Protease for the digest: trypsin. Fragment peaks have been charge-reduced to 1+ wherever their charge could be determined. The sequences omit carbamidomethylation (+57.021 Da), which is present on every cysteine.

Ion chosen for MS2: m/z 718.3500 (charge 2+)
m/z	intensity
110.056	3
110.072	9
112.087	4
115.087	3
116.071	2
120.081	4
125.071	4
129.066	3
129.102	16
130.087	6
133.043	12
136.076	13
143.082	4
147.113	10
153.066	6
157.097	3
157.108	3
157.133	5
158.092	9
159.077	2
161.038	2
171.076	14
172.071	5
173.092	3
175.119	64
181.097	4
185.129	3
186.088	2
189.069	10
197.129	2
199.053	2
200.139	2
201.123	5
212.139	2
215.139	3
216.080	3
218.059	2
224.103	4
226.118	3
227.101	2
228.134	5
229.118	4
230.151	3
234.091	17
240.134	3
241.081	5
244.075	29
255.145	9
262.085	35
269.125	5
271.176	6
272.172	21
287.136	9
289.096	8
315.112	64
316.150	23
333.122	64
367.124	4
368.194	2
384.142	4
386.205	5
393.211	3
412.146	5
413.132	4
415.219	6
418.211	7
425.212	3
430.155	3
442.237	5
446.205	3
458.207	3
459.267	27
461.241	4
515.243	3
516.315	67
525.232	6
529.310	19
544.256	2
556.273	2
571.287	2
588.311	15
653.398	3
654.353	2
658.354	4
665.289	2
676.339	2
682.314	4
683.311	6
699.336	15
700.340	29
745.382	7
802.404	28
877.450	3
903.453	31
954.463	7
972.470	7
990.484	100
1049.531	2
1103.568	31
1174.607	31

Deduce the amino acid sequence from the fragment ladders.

From precursor m/z 718.3500 and charge 2+, the neutral mass comes to 1434.685 Da.

y series from the C-terminal end, starting value H2O + H+ (19.018):
y1 175.119: +156.101 = R
y2 272.172: +97.053 = P
y? 529.310: +257.138 = possibly E + K, or R + T
y? 658.354: +129.044 = E
y? 745.382: +87.028 = S
y? 802.404: +57.022 = G
y? 903.453: +101.049 = T
y? 990.484: +87.031 = S
y? 1103.568: +113.084 = L/I
y? 1174.607: +71.039 = A
Remainder from the last y ion to MH+: 261.09 = possibly C(+57.02) + T, or M(+15.99) + N

Here is the b series, read from the N-terminus and starting from a proton (1.007):
b2 262.085: +261.078 = possibly C(+57.02) + T, or M(+15.99) + N
b3 333.122: +71.037 = A
b4 446.205: +113.083 = L/I

That gives {261.078}ALSTGSE{257.138}PR; these steps do not settle the rest. L = Leu or Ile.

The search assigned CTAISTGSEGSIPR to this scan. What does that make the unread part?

C[+57.0215]T accounts for the 261.078 gap (calc. 261.078).
GSI accounts for the 257.138 gap (calc. 257.138).
The whole peptide comes to 1434.677 Da, against 1434.685 measured.

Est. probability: 0.90
Identified fragments: 990.484 -> y10, 333.122 -> b3, 175.119 -> y1, 315.112 -> b3-H2O, 262.085 -> b2, 1103.568 -> y11, 903.453 -> y9, 1174.607 -> y12, 244.075 -> b2-H2O, 802.404 -> y8, 272.172 -> y2, 529.310 -> y5, 234.091 -> a2, 133.043 -> a1, 255.145 -> y2-NH3, 158.092 -> y1-NH3, 418.211 -> a4, 972.470 -> y10-H2O, 745.382 -> y7, 157.133 -> int. AI-CO, 201.123 -> int. IS, 112.087 -> imm R-NH3, 658.354 -> y6, 157.108 -> y1-H2O, 446.205 -> b4, 185.129 -> int. AI, 173.092 -> int. TA, 159.077 -> int. TG